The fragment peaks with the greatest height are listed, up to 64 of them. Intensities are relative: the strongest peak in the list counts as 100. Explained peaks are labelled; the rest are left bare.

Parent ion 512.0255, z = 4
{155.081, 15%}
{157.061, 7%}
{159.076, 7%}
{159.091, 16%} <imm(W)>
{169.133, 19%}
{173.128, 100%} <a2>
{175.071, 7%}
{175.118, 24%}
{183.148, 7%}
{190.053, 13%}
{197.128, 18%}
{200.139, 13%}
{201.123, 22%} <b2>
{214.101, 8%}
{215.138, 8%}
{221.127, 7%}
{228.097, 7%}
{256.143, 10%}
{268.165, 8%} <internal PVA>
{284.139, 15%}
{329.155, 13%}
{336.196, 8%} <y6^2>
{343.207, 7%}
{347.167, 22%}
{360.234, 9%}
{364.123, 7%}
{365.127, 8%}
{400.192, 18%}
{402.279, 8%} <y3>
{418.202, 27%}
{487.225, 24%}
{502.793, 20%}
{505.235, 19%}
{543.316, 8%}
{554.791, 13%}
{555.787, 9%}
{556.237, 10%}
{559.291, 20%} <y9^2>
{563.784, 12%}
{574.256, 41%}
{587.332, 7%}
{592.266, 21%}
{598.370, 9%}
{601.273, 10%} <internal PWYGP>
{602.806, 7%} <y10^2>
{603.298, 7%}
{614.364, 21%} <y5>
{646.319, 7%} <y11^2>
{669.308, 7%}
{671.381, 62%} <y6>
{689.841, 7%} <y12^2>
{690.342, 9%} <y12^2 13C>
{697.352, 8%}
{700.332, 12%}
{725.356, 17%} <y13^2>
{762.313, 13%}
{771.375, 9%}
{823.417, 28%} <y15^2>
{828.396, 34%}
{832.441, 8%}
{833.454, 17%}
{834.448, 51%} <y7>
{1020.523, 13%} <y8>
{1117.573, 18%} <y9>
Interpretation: TVAKPVASSSPWYGPDRVK (0.99)
Modified residues: none
Elemental formula: C93H145N25O27
Matched intensity: 42%
Bonds covered: 12 of 18
Measured neutral mass: 2044.073 Da

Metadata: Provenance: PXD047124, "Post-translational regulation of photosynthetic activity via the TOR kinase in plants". Origin (species): Nicotiana benthamiana. Enzyme used for proteolysis: trypsin. MS instrument: Q Exactive | fragmentation: HCD.